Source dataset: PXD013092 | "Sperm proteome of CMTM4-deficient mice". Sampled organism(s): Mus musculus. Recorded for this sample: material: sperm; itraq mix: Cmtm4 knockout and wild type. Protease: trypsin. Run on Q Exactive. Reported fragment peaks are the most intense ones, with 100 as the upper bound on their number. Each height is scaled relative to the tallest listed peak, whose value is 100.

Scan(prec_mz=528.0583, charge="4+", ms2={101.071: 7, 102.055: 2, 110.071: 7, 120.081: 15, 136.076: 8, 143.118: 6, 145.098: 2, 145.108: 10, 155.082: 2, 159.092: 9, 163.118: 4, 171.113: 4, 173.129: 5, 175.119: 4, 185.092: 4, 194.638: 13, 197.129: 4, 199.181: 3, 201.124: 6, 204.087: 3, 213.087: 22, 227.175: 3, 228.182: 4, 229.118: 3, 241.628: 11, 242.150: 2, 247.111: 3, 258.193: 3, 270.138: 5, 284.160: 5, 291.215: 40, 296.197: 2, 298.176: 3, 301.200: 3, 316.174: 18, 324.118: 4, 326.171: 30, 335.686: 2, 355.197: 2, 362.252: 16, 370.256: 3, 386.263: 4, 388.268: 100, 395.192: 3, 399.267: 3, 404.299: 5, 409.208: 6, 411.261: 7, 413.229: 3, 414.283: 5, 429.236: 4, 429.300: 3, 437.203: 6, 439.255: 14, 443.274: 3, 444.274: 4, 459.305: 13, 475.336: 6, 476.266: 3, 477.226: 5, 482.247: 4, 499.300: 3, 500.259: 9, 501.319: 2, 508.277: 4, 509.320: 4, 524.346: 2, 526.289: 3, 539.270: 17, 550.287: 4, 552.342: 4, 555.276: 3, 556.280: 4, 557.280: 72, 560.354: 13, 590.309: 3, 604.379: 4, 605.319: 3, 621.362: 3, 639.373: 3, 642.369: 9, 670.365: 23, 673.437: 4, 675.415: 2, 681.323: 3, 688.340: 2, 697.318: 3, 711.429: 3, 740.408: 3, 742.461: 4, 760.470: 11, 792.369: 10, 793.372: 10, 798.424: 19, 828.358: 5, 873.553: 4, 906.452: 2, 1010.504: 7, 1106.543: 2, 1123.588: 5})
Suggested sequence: (+144.10)-GNPSGIQPDLLISLTAPK(+144.10)
Probability: 99%
PTMs: an iTRAQ 4-plex tag on the N-terminus and an iTRAQ 4-plex tag on K18; Elemental formula: C89[13C]6H161N23[15N]2O28; Theoretical neutral mass: 2108.2085 Da; Matched intensity: 66%; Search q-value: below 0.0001; Protein match: NAD(P)H-hydrate epimerase (Naxe, Q8K4Z3)
Marked peaks: 101.071: immonium Q | 143.118: int GI-CO | 145.108: whole tag | 171.113: int GI | 173.129: int IS-CO | 185.092: int PS | 194.638: y2(2+) | 199.181: int LL-CO | 201.124: int IS | 213.087: int PD | 227.175: int LL | 229.118: int DL | 242.150: int IQ | 291.215: y1 | 316.174: b2 | 326.171: int PDL | 355.197: int PSGI | 370.256: y2-H2O | 388.268: y2 | 413.229: b3 | 439.255: int PDLL | 459.305: y3 | 482.247: b4-H2O | 500.259: b4 | 539.270: b5-H2O | 552.342: int PDLLI | 557.280: b5 | 560.354: y4 | 639.373: int PDLLIS | 642.369: a6 | 670.365: b6 | 673.437: y5 | 711.429: y12-H2O(2+) | 742.461: y6-H2O | 760.470: y6 | 798.424: b7 | 873.553: y7 | 1010.504: b9 | 1123.588: b10